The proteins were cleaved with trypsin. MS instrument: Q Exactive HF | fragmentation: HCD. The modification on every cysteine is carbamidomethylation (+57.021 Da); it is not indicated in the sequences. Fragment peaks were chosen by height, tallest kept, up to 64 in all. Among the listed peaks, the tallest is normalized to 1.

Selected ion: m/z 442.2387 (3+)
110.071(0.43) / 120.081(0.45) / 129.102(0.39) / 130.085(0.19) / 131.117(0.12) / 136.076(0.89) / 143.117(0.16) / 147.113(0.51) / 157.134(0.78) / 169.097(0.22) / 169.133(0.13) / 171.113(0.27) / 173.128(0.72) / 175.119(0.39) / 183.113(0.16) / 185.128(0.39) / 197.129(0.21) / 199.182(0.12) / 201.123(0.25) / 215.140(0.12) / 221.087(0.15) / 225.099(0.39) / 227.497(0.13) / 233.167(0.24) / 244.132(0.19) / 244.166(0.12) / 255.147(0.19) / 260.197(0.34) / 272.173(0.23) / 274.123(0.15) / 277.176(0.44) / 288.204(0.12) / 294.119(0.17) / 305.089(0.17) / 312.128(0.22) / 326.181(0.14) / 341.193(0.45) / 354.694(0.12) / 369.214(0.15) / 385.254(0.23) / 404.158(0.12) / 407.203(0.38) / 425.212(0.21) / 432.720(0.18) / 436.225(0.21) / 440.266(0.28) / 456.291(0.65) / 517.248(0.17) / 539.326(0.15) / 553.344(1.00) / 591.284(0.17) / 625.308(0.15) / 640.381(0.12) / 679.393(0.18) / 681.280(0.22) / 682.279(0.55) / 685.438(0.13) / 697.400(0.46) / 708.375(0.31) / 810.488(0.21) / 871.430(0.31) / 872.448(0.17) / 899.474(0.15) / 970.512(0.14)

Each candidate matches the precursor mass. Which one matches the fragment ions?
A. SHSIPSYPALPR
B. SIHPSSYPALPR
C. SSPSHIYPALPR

Candidate A: SHSIPSYPALPR. The b and y ions that match come to 9 for A, 7 for B and 6 for C.

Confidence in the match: near certain
Peak identities:
175.12  y1
272.17  y2
385.25  y3
456.29  y4
553.34  y5
277.18  y5^2
225.10  b2
312.13  b3
425.21  b4
255.15  y2-NH3
294.12  b3-H2O
407.20  b4-H2O
591.28  b6-H2O
110.07  H immonium
136.08  Y immonium